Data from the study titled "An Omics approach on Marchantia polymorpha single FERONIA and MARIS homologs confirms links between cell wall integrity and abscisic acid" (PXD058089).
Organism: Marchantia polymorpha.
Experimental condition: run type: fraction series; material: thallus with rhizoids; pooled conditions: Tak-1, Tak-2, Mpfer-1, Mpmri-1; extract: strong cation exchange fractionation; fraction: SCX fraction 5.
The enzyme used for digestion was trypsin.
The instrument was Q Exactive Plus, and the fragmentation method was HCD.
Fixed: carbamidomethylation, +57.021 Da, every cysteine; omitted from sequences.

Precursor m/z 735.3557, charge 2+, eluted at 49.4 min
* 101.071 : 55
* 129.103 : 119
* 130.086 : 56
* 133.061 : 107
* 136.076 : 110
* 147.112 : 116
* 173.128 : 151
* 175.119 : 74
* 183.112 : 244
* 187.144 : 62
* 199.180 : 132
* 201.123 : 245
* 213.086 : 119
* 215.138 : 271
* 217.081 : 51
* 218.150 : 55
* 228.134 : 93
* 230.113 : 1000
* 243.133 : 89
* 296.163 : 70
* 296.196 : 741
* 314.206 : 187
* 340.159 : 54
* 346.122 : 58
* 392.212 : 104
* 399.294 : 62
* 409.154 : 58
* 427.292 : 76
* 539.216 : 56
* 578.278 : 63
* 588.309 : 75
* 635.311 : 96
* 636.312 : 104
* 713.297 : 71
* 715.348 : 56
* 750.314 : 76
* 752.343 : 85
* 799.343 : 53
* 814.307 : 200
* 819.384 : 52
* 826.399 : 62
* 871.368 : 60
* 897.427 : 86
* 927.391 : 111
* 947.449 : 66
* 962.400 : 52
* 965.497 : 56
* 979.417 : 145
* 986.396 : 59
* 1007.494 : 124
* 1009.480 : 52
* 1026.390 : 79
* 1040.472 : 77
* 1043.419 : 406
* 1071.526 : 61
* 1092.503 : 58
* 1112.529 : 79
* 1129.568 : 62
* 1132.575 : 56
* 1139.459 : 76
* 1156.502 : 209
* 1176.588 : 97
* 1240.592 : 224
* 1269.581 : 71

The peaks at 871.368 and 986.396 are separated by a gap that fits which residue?
Difference 115.028, in line with aspartate (D) (residue mass 115.027).

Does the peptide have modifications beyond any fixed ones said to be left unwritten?
Yes; oxidation on M11.

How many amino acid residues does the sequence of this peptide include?
Residues: 14.

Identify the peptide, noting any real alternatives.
{"VTLLGDSAHAM(ox)QPN": 0.98}

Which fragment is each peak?
101.071: immonium Q, 133.061: y1, 173.128: a2, 183.112: b2-18, 187.144: int. TL-28, 201.123: b2, 213.086: y2-17, 215.138: int. TL, 230.113: y2, 296.196: b3-18, 314.206: b3, 340.159: y3-18, 399.294: a4, 427.292: b4, 713.297: y6, 871.368: y8, 965.497: b10, 979.417: y10-64, 986.396: y9, 1026.390: y10-17, 1043.419: y10, 1092.503: y11-64, 1112.529: b11, 1156.502: y11, 1240.592: b12, 1269.581: y12

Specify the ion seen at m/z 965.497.
Ion: b10. m/z: 965.497. Corresponds to the first 10 residues (VTLLGDSAHA), charge 1+.

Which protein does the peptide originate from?
Zeaxanthin epoxidase, chloroplastic (AXG93_2381s1240, A0A176VND1), residues 407 to 420.

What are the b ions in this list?
b2, b3, b4, b10, b11 and b12.

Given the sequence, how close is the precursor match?
From the calculated m/z, 735.3563, an error of -0.8 ppm follows.